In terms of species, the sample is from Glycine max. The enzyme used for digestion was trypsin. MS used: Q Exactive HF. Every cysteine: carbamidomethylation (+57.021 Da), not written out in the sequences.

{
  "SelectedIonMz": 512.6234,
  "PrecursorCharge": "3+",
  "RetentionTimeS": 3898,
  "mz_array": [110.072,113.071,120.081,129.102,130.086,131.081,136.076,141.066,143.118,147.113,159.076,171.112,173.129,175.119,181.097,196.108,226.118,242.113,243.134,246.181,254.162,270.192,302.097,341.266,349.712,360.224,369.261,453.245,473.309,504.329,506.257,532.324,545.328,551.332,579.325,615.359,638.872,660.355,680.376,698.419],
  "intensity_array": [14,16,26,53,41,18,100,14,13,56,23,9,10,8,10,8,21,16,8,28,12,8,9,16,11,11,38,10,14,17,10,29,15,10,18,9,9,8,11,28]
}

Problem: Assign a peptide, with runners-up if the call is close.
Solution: GTTPRPVEPQLNVK
Posterior probability: 99%

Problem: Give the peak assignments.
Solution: 129.102 -> y1-18; 130.086 -> y1-17; 131.081 -> a2; 141.066 -> b2-18; 147.113 -> y1; 159.076 -> b2; 242.113 -> b3-18; 246.181 -> y2; 349.712 -> y6^2+; 360.224 -> y3; 453.245 -> int PQLN; 473.309 -> y4; 579.325 -> int PRPVE; 638.872 -> y11^2+; 698.419 -> y6

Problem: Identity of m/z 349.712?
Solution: m/z 349.712 is identified as y6^2+, representing the last 6 residues (PQLNVK), charge 2+.

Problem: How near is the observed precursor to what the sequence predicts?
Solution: Calculated m/z: 512.6229; error: +1.1 ppm.